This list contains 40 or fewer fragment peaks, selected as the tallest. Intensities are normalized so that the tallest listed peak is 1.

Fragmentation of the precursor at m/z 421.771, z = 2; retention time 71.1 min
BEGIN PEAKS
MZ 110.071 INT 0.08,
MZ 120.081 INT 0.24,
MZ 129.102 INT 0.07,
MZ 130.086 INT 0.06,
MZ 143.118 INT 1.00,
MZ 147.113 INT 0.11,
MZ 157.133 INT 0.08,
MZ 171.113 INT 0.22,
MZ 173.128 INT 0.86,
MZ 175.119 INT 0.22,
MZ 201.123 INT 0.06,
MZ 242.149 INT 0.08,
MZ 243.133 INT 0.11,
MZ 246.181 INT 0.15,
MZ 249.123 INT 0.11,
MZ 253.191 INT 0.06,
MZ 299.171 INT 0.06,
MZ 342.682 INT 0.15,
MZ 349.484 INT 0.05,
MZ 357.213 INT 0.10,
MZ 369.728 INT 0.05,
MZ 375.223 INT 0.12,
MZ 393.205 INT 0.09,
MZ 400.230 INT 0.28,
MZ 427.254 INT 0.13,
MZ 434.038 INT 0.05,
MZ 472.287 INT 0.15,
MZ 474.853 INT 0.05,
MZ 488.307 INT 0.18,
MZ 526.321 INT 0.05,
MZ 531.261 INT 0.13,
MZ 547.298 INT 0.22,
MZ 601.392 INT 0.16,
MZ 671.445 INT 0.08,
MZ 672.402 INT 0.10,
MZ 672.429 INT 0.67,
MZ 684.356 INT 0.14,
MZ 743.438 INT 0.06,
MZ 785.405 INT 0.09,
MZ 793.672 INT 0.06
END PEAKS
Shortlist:
1. AVALLEVK	confident
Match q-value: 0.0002; Source protein: Splicing factor 3a, subunit 3 (CHLRE_06g297750v5, A0A2K3DQQ7); Location: 361-368; Protein's organism: Chlamydomonas reinhardtii; Measured neutral mass: 841.527 Da
Identified fragments:
y1-H2O 129.102
y1-NH3 130.086
a2 143.118
y1 147.113
b2 171.113
b3 242.149
int LE 243.133
y2 246.181
y3-H2O 357.213
y3 375.223
int ALLE 427.254
y4 488.307
y5 601.392
y6 672.429

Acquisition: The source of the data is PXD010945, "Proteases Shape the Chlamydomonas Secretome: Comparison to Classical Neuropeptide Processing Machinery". Organism of origin: Chlamydomonas reinhardtii. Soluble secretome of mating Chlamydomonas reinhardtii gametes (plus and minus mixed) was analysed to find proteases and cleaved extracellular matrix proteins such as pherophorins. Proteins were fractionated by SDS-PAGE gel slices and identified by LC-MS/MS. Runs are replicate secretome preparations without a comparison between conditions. The sample: material: soluble secretome of mating gametes; extract: SDS-PAGE gel slice, tryptic digest. The sample was digested using trypsin. Data acquired on Orbitrap Fusion.